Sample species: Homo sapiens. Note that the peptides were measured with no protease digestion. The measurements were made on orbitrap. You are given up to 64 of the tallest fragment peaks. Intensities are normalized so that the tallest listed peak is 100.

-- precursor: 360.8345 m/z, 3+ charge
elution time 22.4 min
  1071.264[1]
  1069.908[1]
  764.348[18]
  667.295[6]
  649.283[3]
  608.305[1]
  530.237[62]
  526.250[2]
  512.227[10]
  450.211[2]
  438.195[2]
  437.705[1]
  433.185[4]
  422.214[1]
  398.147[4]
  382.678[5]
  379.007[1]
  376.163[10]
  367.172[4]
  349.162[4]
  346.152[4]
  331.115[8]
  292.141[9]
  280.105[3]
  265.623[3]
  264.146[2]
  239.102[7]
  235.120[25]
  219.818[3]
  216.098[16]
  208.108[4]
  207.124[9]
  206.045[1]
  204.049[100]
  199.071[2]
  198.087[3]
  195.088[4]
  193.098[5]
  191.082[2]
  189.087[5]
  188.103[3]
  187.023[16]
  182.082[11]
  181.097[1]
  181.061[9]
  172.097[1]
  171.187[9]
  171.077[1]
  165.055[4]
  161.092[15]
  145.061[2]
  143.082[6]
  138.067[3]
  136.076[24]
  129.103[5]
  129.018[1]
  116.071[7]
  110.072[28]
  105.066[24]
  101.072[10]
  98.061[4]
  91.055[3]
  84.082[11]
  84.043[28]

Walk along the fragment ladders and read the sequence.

Charge 3+ and m/z 360.8345 put the neutral mass of the precursor at 1079.482 Da.

The y-ion series, read from the C-terminus, with a start of 19.018 (water plus a proton):
y1 182.082: +163.064 = Y
y2 239.102: +57.020 = G
y3 376.163: +137.061 = H
y4 433.185: +57.022 = G
y5 530.237: +97.052 = P
y6 667.295: +137.058 = H
y7 764.348: +97.053 = P
MH+ - last y ion: 316.14 = a gap (residues unknown)

Sequence with mass gaps: <gap 316.14>PHPGHGY.

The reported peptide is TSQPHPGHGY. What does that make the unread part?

316.14: TSQ, 316.138 by calculation
The peptide's calculated mass is 1079.478 Da.

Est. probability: 0.99
Assigned peaks:
182.082,y1
239.102,y2
376.163,y3
433.185,y4
530.237,y5
265.623,y5++
667.295,y6
764.348,y7
382.678,y7++
189.087,b2
450.211,b9++
438.195,y8-NH3++
171.077,b2-H2O
161.092,a2
292.141,int HPG
349.162,int PGHG
526.250,int PHPGH
84.043,imm Q-NH3
101.072,imm Q
110.072,imm H
136.076,imm Y